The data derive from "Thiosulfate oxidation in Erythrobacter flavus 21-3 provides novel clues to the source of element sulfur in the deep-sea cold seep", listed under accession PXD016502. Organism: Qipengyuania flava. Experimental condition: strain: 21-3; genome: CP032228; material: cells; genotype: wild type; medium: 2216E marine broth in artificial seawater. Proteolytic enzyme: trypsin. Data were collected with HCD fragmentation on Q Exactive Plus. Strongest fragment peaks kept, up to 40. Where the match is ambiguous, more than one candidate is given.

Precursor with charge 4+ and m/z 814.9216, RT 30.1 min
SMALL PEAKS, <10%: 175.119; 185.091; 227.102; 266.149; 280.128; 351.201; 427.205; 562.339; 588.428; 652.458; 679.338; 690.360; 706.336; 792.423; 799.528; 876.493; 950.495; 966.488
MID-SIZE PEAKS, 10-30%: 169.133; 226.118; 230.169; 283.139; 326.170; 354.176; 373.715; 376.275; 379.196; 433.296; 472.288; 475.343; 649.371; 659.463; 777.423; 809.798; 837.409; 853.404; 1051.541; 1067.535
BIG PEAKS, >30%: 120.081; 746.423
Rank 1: [TMT6plex]-TNM[Oxidation]NFLTPQGAPEVLMFTSSVPSEGK[TMT6plex] (90%)
Mods: a TMT 6/10/11-plex tag on the N-terminus, oxidation on M3 and a TMT 6/10/11-plex tag on K26
Monoisotopic mass: 3255.6561 Da
Precursor error: +0.4 ppm
Intensity explained: 63%
Backbone bonds with an ion: 9 of 25
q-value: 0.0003
Species: Qipengyuania flava
Neutral mass: 3255.657 Da
Residues the ladder does not order: T1-N4, P8-V21
Annotated peaks:
120.081,imm(F)
185.091,internal PS
226.118,internal PQ
227.102,internal PE
230.169,tag ion
283.139,internal PQG
326.170,internal PEV
354.176,internal PQGA
373.715,y5^2
376.275,y1
433.296,y2
562.339,y3
649.371,y4
706.336,b4
746.423,y5
853.404,b5
966.488,b6
1067.535,b7